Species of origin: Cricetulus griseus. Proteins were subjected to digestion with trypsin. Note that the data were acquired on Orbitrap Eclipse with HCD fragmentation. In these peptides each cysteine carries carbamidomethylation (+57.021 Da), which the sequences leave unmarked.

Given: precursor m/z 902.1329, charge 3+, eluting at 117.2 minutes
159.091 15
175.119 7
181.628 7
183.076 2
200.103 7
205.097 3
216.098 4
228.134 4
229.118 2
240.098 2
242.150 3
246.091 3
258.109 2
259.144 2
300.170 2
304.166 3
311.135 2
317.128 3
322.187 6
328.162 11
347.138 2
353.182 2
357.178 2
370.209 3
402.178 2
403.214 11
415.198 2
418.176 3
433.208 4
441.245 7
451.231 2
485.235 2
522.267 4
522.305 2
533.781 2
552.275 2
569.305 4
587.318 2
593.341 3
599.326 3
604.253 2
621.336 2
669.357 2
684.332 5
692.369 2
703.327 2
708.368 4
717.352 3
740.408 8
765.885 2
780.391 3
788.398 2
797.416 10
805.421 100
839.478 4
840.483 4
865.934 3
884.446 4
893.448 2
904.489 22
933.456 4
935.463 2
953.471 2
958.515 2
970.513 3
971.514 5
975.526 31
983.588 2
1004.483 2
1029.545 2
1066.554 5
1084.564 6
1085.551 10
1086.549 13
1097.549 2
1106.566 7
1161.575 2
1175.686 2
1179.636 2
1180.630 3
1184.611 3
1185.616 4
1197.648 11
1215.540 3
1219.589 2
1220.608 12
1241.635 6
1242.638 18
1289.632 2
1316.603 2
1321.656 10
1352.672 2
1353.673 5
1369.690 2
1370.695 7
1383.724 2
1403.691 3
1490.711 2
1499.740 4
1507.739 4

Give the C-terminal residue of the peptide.
Arginine, symbol R.

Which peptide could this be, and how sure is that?
AQQLQDISSLLWTNMAVPSVAEFR
Probability correct: 0.99

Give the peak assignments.
175.12 → y1
322.19 → y2
451.23 → y3
522.27 → y4
621.34 → y5
708.37 → y6
805.42 → y7
403.21 → y7²⁺
904.49 → y8
975.53 → y9
1106.57 → y10
1220.61 → y11
1321.66 → y12
1507.74 → y13
200.10 → b2
328.16 → b3
441.25 → b4
569.31 → b5
684.33 → b6
797.42 → b7
884.45 → b8
1084.56 → b10
1197.65 → b11
1383.72 → b12
788.40 → y7-NH3
1490.71 → y13-NH3
183.08 → b2-NH3
311.14 → b3-NH3
552.28 → b5-NH3
780.39 → b7-NH3
953.47 → b9-H2O
1066.55 → b10-H2O
1179.64 → b11-H2O
1180.63 → b11-NH3
300.17 → a3
216.10 → int(TN)
229.12 → int(DI)
242.15 → int(QL)
246.09 → int(NM)
317.13 → int(NMA)
347.14 → int(TNM)
357.18 → int(LQD)
370.21 → int(QQL)
402.18 → int(WTN)
418.18 → int(TNMA)
485.24 → int(QLQD)
159.09 → imm(W)
Looks chimeric with: FGVEQGVDMVFASFIR (2+, m/z 901.45): b2 205.10, b3 304.17, b4 433.21, y4 522.31, y5 593.34, b7 717.35, y6 740.41, y7 839.48, y8 970.51, y9 1085.55, y10 1184.61, y11 1241.64, y12 1369.69